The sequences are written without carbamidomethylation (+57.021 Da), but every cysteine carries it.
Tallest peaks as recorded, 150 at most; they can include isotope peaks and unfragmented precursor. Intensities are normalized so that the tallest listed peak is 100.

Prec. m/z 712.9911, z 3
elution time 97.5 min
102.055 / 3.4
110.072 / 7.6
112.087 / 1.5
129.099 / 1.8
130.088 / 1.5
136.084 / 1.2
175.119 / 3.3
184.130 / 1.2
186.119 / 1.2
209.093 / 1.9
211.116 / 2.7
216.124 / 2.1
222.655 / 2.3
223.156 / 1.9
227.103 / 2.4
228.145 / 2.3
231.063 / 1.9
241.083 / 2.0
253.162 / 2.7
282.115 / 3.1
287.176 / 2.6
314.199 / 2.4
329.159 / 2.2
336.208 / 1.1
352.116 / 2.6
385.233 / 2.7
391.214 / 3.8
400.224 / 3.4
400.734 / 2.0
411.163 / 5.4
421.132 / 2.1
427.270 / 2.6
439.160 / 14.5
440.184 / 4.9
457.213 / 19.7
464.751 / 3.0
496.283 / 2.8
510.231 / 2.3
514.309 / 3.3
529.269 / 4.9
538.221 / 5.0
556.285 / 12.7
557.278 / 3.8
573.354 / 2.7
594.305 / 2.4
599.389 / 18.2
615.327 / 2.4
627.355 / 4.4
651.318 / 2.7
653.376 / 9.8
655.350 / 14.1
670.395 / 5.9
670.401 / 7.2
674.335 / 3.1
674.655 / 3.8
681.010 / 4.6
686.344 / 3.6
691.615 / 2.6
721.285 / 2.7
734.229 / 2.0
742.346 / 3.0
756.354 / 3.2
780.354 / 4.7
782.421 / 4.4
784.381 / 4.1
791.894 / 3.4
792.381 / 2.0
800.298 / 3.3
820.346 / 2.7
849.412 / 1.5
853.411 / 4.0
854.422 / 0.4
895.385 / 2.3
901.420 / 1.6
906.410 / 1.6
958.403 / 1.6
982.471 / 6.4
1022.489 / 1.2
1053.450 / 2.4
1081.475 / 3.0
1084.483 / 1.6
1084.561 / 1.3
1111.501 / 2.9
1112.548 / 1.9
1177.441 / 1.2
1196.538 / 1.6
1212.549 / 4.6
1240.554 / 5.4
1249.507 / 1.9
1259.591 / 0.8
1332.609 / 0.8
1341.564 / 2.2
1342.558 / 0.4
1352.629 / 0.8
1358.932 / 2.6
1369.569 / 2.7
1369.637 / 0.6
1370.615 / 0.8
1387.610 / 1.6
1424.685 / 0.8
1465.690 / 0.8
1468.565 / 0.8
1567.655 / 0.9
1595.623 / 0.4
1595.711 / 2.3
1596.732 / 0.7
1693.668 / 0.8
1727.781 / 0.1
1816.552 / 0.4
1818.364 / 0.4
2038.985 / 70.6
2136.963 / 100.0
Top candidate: ARNDVVES[Phospho]EEEEPEIRR
How sure: 0.99
Modified residues: phosphorylation on S8
Error: +1.4 ppm
Matched intensity: 49%
Cleavages seen: 12 of 16
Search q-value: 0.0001
Neutral mass: 2135.951 Da
Residues whose order the peaks leave open: A1-R2, N3-D4, S8-E9, I15-R16
Assigned peaks:
2136.96	prec
457.21	b(4)
655.35	b(6)
556.29	b(5)
653.38	y(5)-17
670.40	y(5)
982.47	b(9)-98
1240.55	b(11)-98
440.18	b(4)-17
529.27	y(8)^2
782.42	y(6)-17
627.36	a(6)
784.38	b(7)
853.41	b(8)-98
391.21	y(6)-18^2
791.89	y(13)-98^2
102.06	imm E
400.22	y(6)^2
175.12	y(1)
464.75	y(7)^2
742.35	y(12)-98^2
1111.50	b(10)-98
1369.57	b(12)-98
211.12	b(2)-17
573.35	y(4)
287.18	y(4)^2
427.27	y(3)-17
314.20	a(3)
1595.71	b(14)-98
222.66	y(3)^2
228.15	b(2)
906.41	y(15)-98^2
849.41	y(14)-98^2
112.09	imm R-17
1693.67	b(14)
854.42	b(8)-98 isotope

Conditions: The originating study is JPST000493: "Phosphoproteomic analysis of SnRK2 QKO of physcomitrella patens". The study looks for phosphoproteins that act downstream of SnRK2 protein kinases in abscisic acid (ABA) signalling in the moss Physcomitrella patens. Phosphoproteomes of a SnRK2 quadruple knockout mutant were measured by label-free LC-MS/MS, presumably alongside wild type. Phosphopeptide analysis by LC-MS/MS on a TripleTOF 5600; identification with Mascot and label-free quantification with Skyline. Experimental condition: organism: Physcomitrella patens. Protease for the digest: trypsin. The instrument was TripleTOF 5600.